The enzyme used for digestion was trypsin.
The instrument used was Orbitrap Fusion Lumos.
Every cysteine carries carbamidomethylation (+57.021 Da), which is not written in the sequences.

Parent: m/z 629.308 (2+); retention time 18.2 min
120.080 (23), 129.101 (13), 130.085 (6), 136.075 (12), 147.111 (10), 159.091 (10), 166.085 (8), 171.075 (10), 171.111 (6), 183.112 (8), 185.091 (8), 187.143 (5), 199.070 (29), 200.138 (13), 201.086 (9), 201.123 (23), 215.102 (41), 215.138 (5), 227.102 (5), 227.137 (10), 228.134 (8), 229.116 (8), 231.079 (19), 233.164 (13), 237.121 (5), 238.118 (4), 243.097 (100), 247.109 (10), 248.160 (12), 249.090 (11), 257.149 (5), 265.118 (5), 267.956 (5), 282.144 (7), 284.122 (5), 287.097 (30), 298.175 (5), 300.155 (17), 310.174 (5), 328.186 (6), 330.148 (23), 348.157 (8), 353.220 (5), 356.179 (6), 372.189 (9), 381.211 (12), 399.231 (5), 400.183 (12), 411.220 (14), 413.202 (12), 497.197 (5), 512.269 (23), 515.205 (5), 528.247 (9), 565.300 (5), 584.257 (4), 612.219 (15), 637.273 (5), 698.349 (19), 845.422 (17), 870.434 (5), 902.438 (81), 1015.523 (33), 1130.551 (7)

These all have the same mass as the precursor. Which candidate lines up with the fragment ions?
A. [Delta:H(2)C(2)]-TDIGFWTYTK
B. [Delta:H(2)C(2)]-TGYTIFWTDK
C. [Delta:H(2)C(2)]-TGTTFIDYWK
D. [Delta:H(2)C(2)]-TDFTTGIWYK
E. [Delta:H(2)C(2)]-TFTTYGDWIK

A. Matched b and y ion counts: 12 for A, 4 for B, 3 for C, 5 for D and 2 for E.

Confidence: highly likely
Fragment matches: 120.08 = F immonium, 129.10 = y(1)-H2O, 130.09 = y(1)-NH3, 136.08 = Y immonium, 147.11 = y(1), 159.09 = W immonium, 171.11 = int. IG, 201.12 = int. DI-CO, 215.10 = a(2), 229.12 = int. DI, 237.12 = int. TY-CO, 243.10 = b(2), 247.11 = int. TY-H2O, 248.16 = y(2), 265.12 = int. TY, 328.19 = a(3), 356.18 = b(3), 411.22 = y(3), 413.20 = b(4), 512.27 = y(4), 698.35 = y(5), 845.42 = y(6), 902.44 = y(7), 1015.52 = y(8), 1130.55 = y(9)